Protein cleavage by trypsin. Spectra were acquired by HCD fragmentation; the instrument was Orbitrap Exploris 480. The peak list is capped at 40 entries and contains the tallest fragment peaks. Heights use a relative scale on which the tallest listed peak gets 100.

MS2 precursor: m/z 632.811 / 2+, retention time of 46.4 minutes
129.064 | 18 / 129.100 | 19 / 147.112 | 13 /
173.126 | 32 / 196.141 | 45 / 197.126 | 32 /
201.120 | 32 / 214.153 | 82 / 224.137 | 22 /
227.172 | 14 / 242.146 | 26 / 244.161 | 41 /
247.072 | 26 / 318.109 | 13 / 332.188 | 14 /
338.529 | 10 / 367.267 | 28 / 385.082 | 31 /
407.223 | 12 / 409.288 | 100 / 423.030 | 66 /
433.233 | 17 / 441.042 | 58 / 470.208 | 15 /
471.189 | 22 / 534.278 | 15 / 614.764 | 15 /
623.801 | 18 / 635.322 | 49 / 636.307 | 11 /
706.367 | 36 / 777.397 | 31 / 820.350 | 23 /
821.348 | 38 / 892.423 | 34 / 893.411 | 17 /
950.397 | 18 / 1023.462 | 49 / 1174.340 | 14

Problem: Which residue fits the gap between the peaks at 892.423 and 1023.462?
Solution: The spacing comes out at 131.039. That corresponds to methionine (M), residue mass 131.040.

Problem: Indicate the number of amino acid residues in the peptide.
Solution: 12 residues.

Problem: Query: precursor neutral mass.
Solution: Take the m/z, subtract 1.00728, multiply what remains by 2, and you get 1263.607 Da.

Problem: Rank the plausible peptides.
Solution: QIMDAATTTNAK, probability 0.99

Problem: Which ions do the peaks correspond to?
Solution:
129.100,y1-H2O
147.112,y1
201.120,y2-NH3
214.153,a2
224.137,b2-H2O
242.146,b2
318.109,internal MDA
332.188,y3
433.233,y4
471.189,b4-NH3
534.278,y5
623.801,p-H2O^2
635.322,y6
706.367,y7
777.397,y8
892.423,y9
1023.462,y10

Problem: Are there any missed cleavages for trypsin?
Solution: Zero missed sites.

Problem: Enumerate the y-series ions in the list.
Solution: y1, y3, y4, y5, y6, y7, y8, y9 and y10.

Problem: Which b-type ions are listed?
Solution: b2.

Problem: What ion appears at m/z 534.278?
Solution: m/z 534.278 = y5; the last 5 residues (TTNAK), charge 1+.